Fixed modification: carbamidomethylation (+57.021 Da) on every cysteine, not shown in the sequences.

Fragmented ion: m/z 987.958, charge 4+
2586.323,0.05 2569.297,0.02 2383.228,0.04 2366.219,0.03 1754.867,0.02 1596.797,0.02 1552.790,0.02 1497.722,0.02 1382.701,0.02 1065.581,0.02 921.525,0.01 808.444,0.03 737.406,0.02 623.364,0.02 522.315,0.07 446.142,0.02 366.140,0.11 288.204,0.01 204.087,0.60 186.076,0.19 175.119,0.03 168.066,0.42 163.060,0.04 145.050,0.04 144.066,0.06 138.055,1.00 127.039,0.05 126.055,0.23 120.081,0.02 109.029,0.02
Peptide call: LGLSFNSISAVDNGSLANTPHLR with an N-glycan of about 1566 Da, composition not settled
Probability: 90%
Observed mass: 3947.803 Da
Ion assignments:
ion	m/z
y1	175.119
y2	288.204
y4	522.315
y5	623.364
y6	737.406
y7	808.444
y8	921.525
y10	1065.581
ox HexNAc fragment	138.055
ox HexNAc fragment	144.066
ox HexNAc-2H2O	168.066
ox HexNAc-H2O	186.076
ox HexNAc	204.087
ox HexHexNAc	366.140
Y0	2383.228
Y1	2586.323
imm F	120.081

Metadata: The sample originates from Equus caballus. Experimental condition: material: superficial digital flexor tendon fascicles; time: foetus (6-9 months gestation). Digestion of the proteins employed trypsin. Run on Q Exactive.